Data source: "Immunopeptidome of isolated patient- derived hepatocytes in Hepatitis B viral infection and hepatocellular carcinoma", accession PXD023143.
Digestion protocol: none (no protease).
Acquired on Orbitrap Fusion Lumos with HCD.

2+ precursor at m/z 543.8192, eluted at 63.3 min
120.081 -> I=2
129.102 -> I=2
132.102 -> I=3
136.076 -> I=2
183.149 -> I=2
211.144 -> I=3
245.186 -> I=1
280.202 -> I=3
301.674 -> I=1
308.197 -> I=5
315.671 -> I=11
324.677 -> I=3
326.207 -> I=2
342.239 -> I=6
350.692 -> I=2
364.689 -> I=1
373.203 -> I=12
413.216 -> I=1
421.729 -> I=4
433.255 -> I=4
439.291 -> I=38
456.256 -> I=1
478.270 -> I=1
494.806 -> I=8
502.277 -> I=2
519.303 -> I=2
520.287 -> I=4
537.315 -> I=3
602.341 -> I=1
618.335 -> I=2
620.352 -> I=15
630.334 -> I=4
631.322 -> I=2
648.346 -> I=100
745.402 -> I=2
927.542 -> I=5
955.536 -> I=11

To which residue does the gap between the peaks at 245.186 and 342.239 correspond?
The two peaks differ by 97.053; this matches proline (P), residue mass 97.053.

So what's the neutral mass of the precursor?
1085.624 Da, calculated as (m/z − 1.00728) × 2.

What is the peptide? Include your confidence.
RYISQPPLL
Reliability: 0.99

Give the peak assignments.
y1 = 132.102, imm. Y = 136.076, PL-CO internal = 183.149, PL internal = 211.144, y2 = 245.186, PPL internal = 308.197, b5-H2O++ = 315.671, b5++ = 324.677, y3 = 342.239, b6-NH3++ = 364.689, b6++ = 373.203, b7-NH3++ = 413.216, b7++ = 421.729, b3 = 433.255, y4 = 439.291, b8++ = 478.270, b4-H2O = 502.277, b4 = 520.287, a5 = 620.352, b5-H2O = 630.334, b5-NH3 = 631.322, b5 = 648.346, b6 = 745.402, a8 = 927.542, b8 = 955.536

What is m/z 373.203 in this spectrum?
At m/z 373.203: b6++, corresponding to the first 6 residues (RYISQP), charge 2+.

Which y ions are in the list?
y1, y2, y3 and y4.